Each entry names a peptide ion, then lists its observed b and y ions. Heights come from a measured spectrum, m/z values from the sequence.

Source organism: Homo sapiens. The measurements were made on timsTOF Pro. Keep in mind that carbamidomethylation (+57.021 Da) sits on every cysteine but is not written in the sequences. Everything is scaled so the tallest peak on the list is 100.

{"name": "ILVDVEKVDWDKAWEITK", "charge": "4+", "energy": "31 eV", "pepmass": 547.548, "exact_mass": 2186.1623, "peaks": [[227.18, 100.0, "b2"], [248.16, 54.2, "y2"], [361.24, 56.7, "y3"], [438.25, 50.0, "y7²⁺"], [441.27, 45.0, "b4"], [490.29, 42.5, "y4"], [495.77, 8.3, "y8²⁺"], [588.81, 56.7, "y9²⁺"], [646.32, 38.3, "y10²⁺"], [676.37, 48.3, "y5"], [695.85, 10.0, "y11²⁺"], [747.40, 82.5, "y6"], [759.90, 40.8, "y12²⁺"], [824.42, 25.0, "y13²⁺"], [873.96, 52.5, "y14²⁺"], [875.50, 39.2, "y7"], [931.47, 64.2, "y15²⁺"], [981.00, 31.7, "y16²⁺"], [990.53, 62.5, "y8"], [1176.60, 29.2, "y9"], [1291.63, 20.8, "y10"], [1390.70, 8.3, "y11"], [1518.80, 10.0, "y12"]]}

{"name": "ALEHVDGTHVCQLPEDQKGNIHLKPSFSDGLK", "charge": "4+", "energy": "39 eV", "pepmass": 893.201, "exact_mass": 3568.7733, "peaks": [[314.17, 15.4, "b3"], [317.22, 6.3, "y3"], [451.23, 30.9, "b4"], [480.73, 50.9, "b9²⁺"], [519.28, 32.6, "y5"], [530.26, 62.3, "b10²⁺"], [550.30, 12.6, "b5"], [610.28, 18.9, "b11²⁺"], [614.84, 6.3, "y11²⁺"], [665.33, 28.6, "b6"], [674.31, 56.6, "b12²⁺"], [722.35, 44.0, "b7"], [730.85, 27.4, "b13²⁺"], [756.91, 13.1, "y14²⁺"], [823.39, 16.0, "b8"], [843.90, 15.4, "b15²⁺"], [850.43, 34.9, "y8"], [884.99, 42.8, "y16²⁺"], [942.50, 7.4, "y17²⁺"], [960.45, 6.3, "b9"], [965.44, 19.4, "b17²⁺"], [978.53, 31.4, "y9"], [1007.02, 22.9, "y18²⁺"], [1055.55, 100.0, "y19²⁺"], [1091.61, 17.1, "y10"], [1112.09, 30.3, "y20²⁺"], [1115.02, 28.6, "b20²⁺"], [1171.56, 28.6, "b21²⁺"], [1228.67, 5.7, "y11"], [1240.09, 28.0, "b22²⁺"], [1256.14, 23.4, "y22²⁺"], [1347.61, 25.1, "b12"]]}

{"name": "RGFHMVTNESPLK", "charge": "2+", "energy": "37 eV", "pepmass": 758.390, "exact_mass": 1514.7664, "peaks": [[260.20, 29.5, "y2"], [357.25, 77.3, "y3"], [361.20, 29.5, "b3"], [444.28, 42.0, "y4"], [498.26, 52.3, "b4"], [573.32, 63.6, "y5"], [629.30, 50.0, "b5"], [687.37, 11.4, "y6"], [728.37, 37.5, "b6"], [788.41, 13.6, "y7"], [829.41, 65.9, "b7"], [943.46, 47.7, "b8"], [1018.52, 12.5, "y9"], [1072.50, 23.9, "b9"], [1159.53, 55.7, "b10"], [1256.58, 100.0, "b11"]]}

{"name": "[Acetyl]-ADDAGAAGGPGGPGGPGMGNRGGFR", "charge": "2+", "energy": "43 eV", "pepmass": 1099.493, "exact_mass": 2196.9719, "peaks": [[415.15, 100.0, "b4"], [472.17, 60.8, "b5"], [543.20, 48.5, "b6"], [614.24, 48.5, "b7"], [671.26, 43.3, "b8"], [728.28, 14.4, "b9"], [894.44, 45.4, "y8"]]}

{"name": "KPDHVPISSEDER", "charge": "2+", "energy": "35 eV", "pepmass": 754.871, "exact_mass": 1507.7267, "peaks": [[226.15, 56.4, "b2"], [304.16, 87.1, "y2"], [341.18, 67.3, "b3"], [419.19, 19.8, "y3"], [478.24, 100.0, "b4"], [548.23, 64.4, "y4"], [577.31, 58.4, "b5"], [635.26, 22.8, "y5"], [674.36, 22.8, "b6"], [722.30, 23.8, "y6"], [835.38, 9.9, "y7"], [874.48, 58.4, "b8"], [932.43, 71.3, "y8"], [1031.50, 39.6, "y9"], [1168.56, 14.9, "y10"], [1205.58, 22.8, "b11"], [1380.64, 10.9, "y12"]]}

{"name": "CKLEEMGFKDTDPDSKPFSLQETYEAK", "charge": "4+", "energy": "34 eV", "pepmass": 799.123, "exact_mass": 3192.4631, "peaks": [[402.22, 80.9, "b3"], [531.26, 75.0, "b4"], [611.30, 58.8, "y5"], [656.82, 70.6, "y11²⁺"], [720.87, 94.1, "y12²⁺"], [727.82, 44.1, "b12²⁺"], [740.35, 63.2, "y6"], [764.39, 67.6, "y13²⁺"], [776.34, 64.7, "b13²⁺"], [833.86, 41.2, "b14²⁺"], [868.40, 54.4, "y7"], [870.43, 45.6, "y15²⁺"], [877.37, 79.4, "b15²⁺"], [941.42, 50.0, "b16²⁺"], [995.43, 100.0, "b8"], [1035.98, 69.1, "y18²⁺"], [1063.48, 42.7, "b18²⁺"]]}

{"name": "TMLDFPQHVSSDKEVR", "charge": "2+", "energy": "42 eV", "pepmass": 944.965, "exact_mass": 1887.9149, "peaks": [[274.19, 100.0, "y2"], [461.21, 86.0, "b4"], [531.32, 100.0, "y4"], [608.27, 23.3, "b5"], [705.33, 27.9, "b6"], [820.42, 58.2, "y7"], [919.48, 23.3, "y8"], [970.45, 25.6, "b8"], [1358.60, 25.6, "b12"], [1656.83, 48.8, "y14"]]}